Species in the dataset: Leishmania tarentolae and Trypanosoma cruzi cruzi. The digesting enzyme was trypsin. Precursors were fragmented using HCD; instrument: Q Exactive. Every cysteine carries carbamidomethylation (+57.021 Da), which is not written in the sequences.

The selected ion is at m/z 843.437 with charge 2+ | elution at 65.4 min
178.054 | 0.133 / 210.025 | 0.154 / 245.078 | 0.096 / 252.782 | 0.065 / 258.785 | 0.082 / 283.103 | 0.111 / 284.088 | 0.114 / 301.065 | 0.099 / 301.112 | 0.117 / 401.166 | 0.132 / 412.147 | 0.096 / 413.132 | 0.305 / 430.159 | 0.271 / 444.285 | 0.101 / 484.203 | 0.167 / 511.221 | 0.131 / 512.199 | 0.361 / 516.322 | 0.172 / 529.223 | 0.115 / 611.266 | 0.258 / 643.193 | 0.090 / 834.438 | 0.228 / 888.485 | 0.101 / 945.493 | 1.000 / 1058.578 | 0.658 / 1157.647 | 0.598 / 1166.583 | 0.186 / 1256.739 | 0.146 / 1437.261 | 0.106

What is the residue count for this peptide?
It contains 15 residues.

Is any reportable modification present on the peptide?
No, there is none to report.

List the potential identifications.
{"QGDEVVIGQCRPLSK": "99%"}

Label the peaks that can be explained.
y4 = 444.285 | y7 = 888.485 | y8 = 945.493 | y9 = 1058.578 | y10 = 1157.647 | y11 = 1256.739 | b3 = 301.112 | b4 = 430.159 | b5 = 529.223 | b3-H2O = 283.103 | b3-NH3 = 284.088 | b4-H2O = 412.147 | b4-NH3 = 413.132 | b5-H2O = 511.221 | b5-NH3 = 512.199 | b6-NH3 = 611.266 | parent-H2O^2 = 834.438 | int. DE = 245.078 | int. GDEV = 401.166

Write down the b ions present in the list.
b3, b4 and b5.